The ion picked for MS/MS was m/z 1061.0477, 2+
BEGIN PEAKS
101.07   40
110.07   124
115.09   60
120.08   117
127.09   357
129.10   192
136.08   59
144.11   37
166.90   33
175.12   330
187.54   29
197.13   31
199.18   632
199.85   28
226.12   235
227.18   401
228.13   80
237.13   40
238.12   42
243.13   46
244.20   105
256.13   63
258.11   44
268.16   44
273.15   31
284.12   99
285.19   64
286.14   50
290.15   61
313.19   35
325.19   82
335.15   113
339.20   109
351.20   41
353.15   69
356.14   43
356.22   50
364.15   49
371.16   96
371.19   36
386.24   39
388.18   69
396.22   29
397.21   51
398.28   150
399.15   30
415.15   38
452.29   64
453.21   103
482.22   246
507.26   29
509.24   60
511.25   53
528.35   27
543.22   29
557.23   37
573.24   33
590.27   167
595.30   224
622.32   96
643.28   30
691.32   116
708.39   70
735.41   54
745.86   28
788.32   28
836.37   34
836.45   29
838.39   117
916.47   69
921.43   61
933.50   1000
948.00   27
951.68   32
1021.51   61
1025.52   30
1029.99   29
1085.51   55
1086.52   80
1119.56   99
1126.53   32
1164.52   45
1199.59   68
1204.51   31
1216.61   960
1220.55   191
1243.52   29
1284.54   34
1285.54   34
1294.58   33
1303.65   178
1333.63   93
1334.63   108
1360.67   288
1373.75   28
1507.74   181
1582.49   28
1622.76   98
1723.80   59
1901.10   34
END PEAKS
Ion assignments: 175.12 y1 | 335.15 y2 | 482.22 y3 | 595.30 y4 | 708.39 y5 | 836.45 y6 | 933.50 y7 | 1119.56 y9 | 1216.61 y10 | 1303.65 y11 | 1360.67 y12 | 1507.74 y13 | 1622.76 y14 | 1723.80 y15 | 227.18 b2 | 398.28 b3 | 916.47 y7-NH3 | 1199.59 y10-NH3 | 745.86 y13-NH3++ | 199.18 a2 | 226.12 PQ internal | 273.15 K(carb)T internal | 284.12 PGE internal | 285.19 IK(carb) internal | 339.20 PQI internal | 364.15 TDF internal | 371.16 SPGE internal | 386.24 IK(carb)T internal | 388.18 K(carb)TD internal | 452.29 PQII internal | 509.24 PGEPQ internal | 622.32 PGEPQI internal | 101.07 imm(Q) | 120.08 imm(F)
What it could be:
- IIK(carb)TDFGSPGEPQIIFC(cam)R (low, 60%)
- (carb)-IIKTDFGSPGEPQIIFC(cam)R (low, 40%)
The doubt is over which residue is modified.
Protein: Receptor-type tyrosine-protein phosphatase C (PTPRC, P08575); Residues: 384-401; Neutral mass: 2120.081 Da

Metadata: The analysed material came from Homo sapiens. Sample conditions: clinical group: histologically normal; time: adult; material: CD4+ T cells; extract: SDS-PAGE gel protein fractionation; method: gel fractionation, LTQ Orbitrap Velos; fraction: 37. Proteolysis: trypsin. Ion dissociation was performed by HCD.